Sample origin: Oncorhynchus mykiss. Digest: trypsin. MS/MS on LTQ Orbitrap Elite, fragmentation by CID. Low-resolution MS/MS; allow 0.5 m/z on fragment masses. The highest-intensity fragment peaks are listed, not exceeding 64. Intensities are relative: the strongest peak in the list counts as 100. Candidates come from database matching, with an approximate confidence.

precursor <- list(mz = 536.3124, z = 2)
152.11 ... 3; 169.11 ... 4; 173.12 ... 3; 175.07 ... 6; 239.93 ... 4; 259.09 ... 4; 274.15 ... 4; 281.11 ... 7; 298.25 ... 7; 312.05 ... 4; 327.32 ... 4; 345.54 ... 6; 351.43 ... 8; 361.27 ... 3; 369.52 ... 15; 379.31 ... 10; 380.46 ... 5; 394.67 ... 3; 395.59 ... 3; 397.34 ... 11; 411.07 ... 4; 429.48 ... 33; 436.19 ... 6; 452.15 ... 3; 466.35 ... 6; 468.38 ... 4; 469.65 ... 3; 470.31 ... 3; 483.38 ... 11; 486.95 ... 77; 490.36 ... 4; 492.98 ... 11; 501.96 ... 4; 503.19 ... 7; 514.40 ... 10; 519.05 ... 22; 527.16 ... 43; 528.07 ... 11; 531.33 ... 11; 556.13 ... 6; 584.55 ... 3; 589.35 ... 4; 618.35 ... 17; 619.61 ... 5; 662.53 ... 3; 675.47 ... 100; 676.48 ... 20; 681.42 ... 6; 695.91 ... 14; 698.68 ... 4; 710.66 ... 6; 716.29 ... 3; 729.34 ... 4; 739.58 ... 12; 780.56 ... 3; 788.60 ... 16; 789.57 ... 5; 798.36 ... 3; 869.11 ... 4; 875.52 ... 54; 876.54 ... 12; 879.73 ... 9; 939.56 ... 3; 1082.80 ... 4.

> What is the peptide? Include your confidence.
VPSIGSSVAVR
Assignment confidence: confident

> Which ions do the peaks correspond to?
175.07 y1 +R; 274.15 y2 +V; 531.33 y5 +SVA; 618.35 y6 +S; 675.47 y7 +G; 788.60 y8 +I; 875.52 y9 +S; 486.95 y10++ +P; 397.34 b4; 798.36 b9; 327.32 y3-H2O; 514.40 y5-NH3; 429.48 y9-H2O++; 379.31 b4-H2O; 780.56 b9-H2O; 169.11 a2; 527.16 p-H2O++; 676.48 y7 M+1; 789.57 y8 M+1; 876.54 y9 M+1